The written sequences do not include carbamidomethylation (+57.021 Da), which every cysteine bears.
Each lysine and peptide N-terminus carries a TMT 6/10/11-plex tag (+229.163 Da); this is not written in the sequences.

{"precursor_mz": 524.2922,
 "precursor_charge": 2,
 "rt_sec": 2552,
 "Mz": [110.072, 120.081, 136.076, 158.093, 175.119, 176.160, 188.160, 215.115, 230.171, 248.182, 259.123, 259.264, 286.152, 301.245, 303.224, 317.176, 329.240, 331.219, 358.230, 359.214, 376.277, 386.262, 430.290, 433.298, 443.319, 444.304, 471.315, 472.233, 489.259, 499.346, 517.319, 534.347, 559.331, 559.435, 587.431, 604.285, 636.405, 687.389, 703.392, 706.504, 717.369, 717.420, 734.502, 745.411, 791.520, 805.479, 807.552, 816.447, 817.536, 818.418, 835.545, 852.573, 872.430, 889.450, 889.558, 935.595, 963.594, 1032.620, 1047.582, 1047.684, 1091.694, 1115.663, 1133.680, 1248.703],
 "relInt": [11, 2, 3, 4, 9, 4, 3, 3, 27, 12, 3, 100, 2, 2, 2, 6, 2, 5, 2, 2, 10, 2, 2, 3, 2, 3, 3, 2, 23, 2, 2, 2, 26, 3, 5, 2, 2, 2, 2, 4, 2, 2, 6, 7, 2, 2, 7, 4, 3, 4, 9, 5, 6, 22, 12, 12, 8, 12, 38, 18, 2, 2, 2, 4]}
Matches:
  TIDWAGR (99%)
Modifications: only the fixed ones | Elemental formula: C44[13C]4H75N12[15N]O13 | Theoretical neutral mass: 1046.5712 Da | Mass error: -1.3 ppm | Cleavages seen: 6 of 6 | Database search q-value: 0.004 | Protein match: Polyribonucleotide nucleotidyltransferase (pnp, P50849) | Position in protein: 9-15 | Protein's organism: Bacillus subtilis | Cleavage: one end was not made by the enzyme | Residues the ladder does not order: none
Labelled peaks: 175.119 y1+, 489.259 y4+, 604.285 y5+, 717.369 y6+, 331.219 b1+, 444.304 b2+, 559.331 b3+, 745.411 b4+, 816.447 b5+, 158.093 y1-NH3+, 215.115 y2-NH3+, 286.152 y3-NH3+, 472.233 y4-NH3+, 303.224 a1+, 717.420 a4+, 1047.582 prec+, 230.171 cleaved tag

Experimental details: The sample was obtained from Bacillus subtilis PY79. Experimental condition: strain: PY79; material: mature spores; extract: high pH reversed-phase peptide fraction; fraction: 5. The digestion used trypsin. For these measurements the instrument was Orbitrap Fusion.